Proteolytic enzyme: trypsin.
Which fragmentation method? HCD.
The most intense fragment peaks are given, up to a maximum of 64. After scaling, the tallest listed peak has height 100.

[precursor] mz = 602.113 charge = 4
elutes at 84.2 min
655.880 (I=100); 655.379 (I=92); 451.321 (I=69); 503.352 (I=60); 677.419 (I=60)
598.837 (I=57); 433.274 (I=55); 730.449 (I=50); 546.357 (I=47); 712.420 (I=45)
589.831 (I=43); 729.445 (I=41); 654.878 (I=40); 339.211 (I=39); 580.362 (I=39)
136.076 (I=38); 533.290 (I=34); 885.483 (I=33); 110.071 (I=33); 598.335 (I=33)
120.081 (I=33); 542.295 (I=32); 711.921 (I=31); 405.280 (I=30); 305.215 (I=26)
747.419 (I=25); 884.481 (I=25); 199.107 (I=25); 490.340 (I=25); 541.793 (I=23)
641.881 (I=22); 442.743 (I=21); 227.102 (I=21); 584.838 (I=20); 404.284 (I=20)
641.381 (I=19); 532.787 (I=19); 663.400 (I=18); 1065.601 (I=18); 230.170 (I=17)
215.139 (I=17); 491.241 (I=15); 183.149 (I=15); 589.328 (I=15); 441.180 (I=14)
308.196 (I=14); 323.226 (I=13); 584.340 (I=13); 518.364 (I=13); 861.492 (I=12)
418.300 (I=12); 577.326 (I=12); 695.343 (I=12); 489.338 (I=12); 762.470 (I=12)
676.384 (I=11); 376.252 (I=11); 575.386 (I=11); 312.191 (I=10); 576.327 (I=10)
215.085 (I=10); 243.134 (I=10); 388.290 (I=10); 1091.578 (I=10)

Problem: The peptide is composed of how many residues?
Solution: A total of 16 residues.

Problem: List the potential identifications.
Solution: (+304.21)-LEEAHPTLIIPPLPEK(+304.21)
Confidence in the match: confident, 99%

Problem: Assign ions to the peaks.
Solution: 110.07 = imm. H, 305.22 = cleaved tag, 308.20 = internal IPP, 312.19 = internal PTL, 339.21 = y3++, 418.30 = b1+, 442.74 = b5++, 451.32 = y1+, 532.79 = b7-H2O++, 541.79 = b7++, 580.36 = y2+, 589.33 = b8-H2O++, 598.34 = b8++, 654.88 = b9++, 676.38 = b3+, 677.42 = y3+, 747.42 = b4+, 884.48 = b5+

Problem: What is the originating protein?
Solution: Sorting nexin-7 (SNX7, Q9UNH6), residues 84 to 99.

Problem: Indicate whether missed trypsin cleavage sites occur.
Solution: No missed cleavages.